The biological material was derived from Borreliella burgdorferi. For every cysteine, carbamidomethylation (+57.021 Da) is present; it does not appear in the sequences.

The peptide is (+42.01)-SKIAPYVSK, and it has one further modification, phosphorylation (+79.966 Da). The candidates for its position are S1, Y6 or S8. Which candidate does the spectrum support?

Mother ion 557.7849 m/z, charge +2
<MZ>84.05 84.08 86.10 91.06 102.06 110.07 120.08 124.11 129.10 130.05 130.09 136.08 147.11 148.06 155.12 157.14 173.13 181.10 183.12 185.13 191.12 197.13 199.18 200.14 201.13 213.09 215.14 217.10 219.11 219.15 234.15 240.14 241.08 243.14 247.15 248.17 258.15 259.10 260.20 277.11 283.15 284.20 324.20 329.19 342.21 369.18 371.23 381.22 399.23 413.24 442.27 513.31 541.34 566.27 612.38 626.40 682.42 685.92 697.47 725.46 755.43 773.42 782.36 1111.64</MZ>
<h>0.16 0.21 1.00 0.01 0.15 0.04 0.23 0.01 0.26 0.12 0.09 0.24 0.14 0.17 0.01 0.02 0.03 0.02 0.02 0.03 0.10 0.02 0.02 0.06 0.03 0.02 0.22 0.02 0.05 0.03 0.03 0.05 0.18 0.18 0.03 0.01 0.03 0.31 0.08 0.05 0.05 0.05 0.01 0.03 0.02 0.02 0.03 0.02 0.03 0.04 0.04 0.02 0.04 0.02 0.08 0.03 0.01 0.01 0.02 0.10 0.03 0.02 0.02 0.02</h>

It sits on Y6: (+42.01)-SKIAPY(+79.97)VSK. Y6 fits y2 at 234.15 and b6 at 782.36; the alternative, S8, fails to. What is seen for b1 at 130.05, b2 at 258.15 and b4 at 442.27 fits Y6 and does not fit S1.

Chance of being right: 98%
Peak labels: imm K-NH3 (84.08), imm L/I (86.10), a1 (102.06), y1-H2O (129.10), b1 (130.05), y1-NH3 (130.09), imm Y (136.08), y1 (147.11), y2 (234.15), b2-H2O (240.14), b2 (258.15), b3 (371.23), b4 (442.27), b6 (782.36)